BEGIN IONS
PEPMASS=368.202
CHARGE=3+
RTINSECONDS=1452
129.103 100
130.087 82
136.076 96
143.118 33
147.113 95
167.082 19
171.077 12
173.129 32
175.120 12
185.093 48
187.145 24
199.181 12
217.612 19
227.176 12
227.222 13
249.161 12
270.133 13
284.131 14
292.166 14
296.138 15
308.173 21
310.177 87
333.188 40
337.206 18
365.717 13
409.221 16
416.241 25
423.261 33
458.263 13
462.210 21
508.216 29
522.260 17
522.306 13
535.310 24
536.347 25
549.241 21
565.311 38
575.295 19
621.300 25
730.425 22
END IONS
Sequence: DEKGHIYLK (0.90); alternatively DEKGHILYK (0.10)
The peaks leave doubt about the order of one residue pair.
Explained intensity: 45%
Cleavages seen: 5 of 8
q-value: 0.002
Protein's organism: Danio rerio
Observed mass: 1101.584 Da
Order not fixed by the main ion series: D1-K3, Y7-L8
Peaks accounted for (best match): y1-18 at 129.10; y1-17 at 130.09; Imm-Y at 136.08; y1 at 147.11; b5^2 at 284.13; GHI internal at 308.17; y5^2 at 337.21; y6^2 at 365.72; y3 at 423.26; y4 at 536.35; b5-18 at 549.24; y6 at 730.43

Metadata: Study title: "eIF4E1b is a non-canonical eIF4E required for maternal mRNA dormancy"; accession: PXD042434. The material is from Danio rerio. The study asks how the germline-specific cap-binding protein eIF4E1b stores and represses maternal mRNAs in zebrafish. Interaction partners were identified by anti-GFP immunoprecipitation with mass spectrometry from oocytes and embryos expressing GFP-tagged eIF4E1b or eIF4E1c, with wild-type lysates as bead controls. TMT proteomics of embryo stages and proteomics of mutant gonads were also performed. The protease here was trypsin. Peptides were fragmented with HCD.